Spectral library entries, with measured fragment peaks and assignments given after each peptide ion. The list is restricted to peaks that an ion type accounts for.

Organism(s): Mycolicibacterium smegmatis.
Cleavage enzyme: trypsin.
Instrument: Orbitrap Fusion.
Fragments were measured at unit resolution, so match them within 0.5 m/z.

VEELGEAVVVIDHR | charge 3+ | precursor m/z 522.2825
175.18(47) y1
201.10(57) a2
229.14(38) b2
312.18(100) y2
358.15(10) b3
427.26(15) y3
471.27(17) b4
540.30(27) y4
541.28(6) y4 M+1
547.86(9) y10(2+)
604.43(8) y11(2+)
618.31(24) b12-H2O(2+)
639.42(32) y5
640.44(16) y5 M+1
728.34(6) b7
738.49(43) y6
739.43(17) y6 M+1
837.49(21) y7
838.37(10) y7 M+1
908.54(15) y8
909.59(9) y8 M+1
1037.60(5) y9
1094.66(13) y10
1095.54(5) y10 M+1
Match probability: 0.99

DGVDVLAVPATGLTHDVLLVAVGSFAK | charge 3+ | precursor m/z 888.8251
129.13(7) y1-H2O
147.10(4) y1
173.13(7) b2
200.12(2) y2-H2O
201.14(3) y2-NH3
218.20(5) y2
244.10(7) a3
272.15(18) b3
365.20(6) y3
369.16(6) b4-H2O
387.14(33) b4
388.11(5) b4 M+1
452.34(5) y4
458.20(10) a5
486.22(12) b5
509.28(17) y5
510.29(5) y5 M+1
599.30(5) b6
608.31(8) y6
670.41(6) b7
679.37(15) y7
680.55(4) y7 M+1
778.44(9) y8
864.60(11) y17(2+)
900.08(5) y18(2+)
948.87(100) y19(2+)
998.29(15) y20(2+)
1004.61(4) y10
1033.81(14) y21(2+)
1090.43(14) y22(2+)
1103.67(5) y11
1104.60(3) y11 M+1
1218.77(11) y12
1219.68(3) y12 M+1
1355.72(7) y13
1356.77(4) y13 M+1
Match probability: 0.99